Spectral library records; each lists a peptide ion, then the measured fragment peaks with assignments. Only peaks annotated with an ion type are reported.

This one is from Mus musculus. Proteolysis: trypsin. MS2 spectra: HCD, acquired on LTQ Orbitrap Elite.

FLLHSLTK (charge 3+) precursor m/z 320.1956
120.081	100 "immonium F";
129.102	16 "y1-H2O";
130.086	9 "y1-NH3";
147.113	11 "y1";
173.128	4 "SL-CO internal";
199.180	11 "LL-CO internal";
201.123	2 "SL internal";
207.088	1 "HS-H2O internal";
223.155	4 "LH-CO internal";
225.098	8 "HS internal";
227.175	2 "LL internal";
230.150	3 "y2-H2O";
233.165	10 "a2";
248.161	9 "y2";
251.151	10 "LH internal";
261.161	1 "b2";
284.166	7 "y5-H2O²⁺";
293.172	21 "y5²⁺";
338.183	6 "LHS internal";
340.709	2 "y6-H2O²⁺";
349.714	7 "y6²⁺";
361.245	3 "y3";
364.235	3 "LLH internal";
406.255	2 "y7²⁺";
430.265	2 "y4-H2O";
439.231	3 "HSLT internal";
448.277	13 "y4";
451.267	2 "LLHS internal";
567.326	5 "y5-H2O";
585.336	15 "y5";
698.421	3 "y6"
Assignment confidence: 99%

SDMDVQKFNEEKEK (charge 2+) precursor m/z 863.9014
129.102	100 "y1-H2O";
147.113	7 "y1";
203.065	21 "b2";
258.144	17 "y2-H2O";
276.156	8 "y2";
334.106	9 "b3";
404.243	10 "y3";
449.131	32 "b4";
548.198	7 "b5";
581.788	11 "y9-NH3²⁺";
762.863	10 "y12²⁺";
776.362	15 "y6";
923.434	24 "y7";
1051.542	14 "y8";
1162.570	9 "y9-NH3";
1179.590	10 "y9"
Assignment confidence: 99%